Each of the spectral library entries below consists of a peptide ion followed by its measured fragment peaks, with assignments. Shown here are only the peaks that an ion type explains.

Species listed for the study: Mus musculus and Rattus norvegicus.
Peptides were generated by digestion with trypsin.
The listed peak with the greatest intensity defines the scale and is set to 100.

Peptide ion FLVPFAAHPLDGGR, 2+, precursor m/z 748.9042
m=110.071 h=21 Imm-H; m=120.081 h=30 Imm-F; m=175.118 h=8 y1; m=217.133 h=11 int. PF-CO; m=233.165 h=69 a2; m=245.130 h=12 int. PF
m=261.160 h=96 b2; m=289.163 h=49 y3; m=316.164 h=15 int. PFA; m=387.204 h=13 int. PFAA; m=404.188 h=10 y4; m=447.230 h=9 y9++
m=520.765 h=13 y10++; m=524.261 h=20 int. PFAAH; m=569.292 h=84 y11++; m=614.329 h=83 y6; m=618.828 h=14 y12++; m=751.383 h=29 y7
m=822.419 h=25 y8; m=893.459 h=19 y9; m=1040.521 h=15 y10; m=1137.581 h=100 y11
Match confidence: 99%